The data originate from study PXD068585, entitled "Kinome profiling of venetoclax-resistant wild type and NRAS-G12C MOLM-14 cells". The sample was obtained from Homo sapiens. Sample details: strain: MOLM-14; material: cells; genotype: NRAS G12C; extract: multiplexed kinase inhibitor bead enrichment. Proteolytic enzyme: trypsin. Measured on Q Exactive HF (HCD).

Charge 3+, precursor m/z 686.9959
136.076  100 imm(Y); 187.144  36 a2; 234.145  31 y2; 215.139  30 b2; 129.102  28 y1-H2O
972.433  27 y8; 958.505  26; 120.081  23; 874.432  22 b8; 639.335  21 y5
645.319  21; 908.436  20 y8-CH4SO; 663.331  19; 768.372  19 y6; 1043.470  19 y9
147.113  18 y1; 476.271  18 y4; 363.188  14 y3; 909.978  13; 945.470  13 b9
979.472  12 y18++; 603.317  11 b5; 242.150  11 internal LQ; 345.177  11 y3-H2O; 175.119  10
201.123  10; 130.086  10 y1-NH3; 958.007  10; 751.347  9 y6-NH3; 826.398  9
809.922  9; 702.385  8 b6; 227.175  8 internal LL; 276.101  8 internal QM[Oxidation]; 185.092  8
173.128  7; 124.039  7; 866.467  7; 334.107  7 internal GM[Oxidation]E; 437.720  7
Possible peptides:
#1 TLLQM[Oxidation]VGDAAAGM[Oxidation]EYLESK (confidence 0.99)
Calculated mass: 2057.9649 Da
Precursor mass error: +0.4 ppm
Bonds covered: 14 of 18
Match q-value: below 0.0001
From protein: Tyrosine-protein kinase Fes/Fps (FES, P07332)
Precursor neutral mass: 2057.966 Da
Stretches of unproven order: L3-M5, G7-D8, G12-M13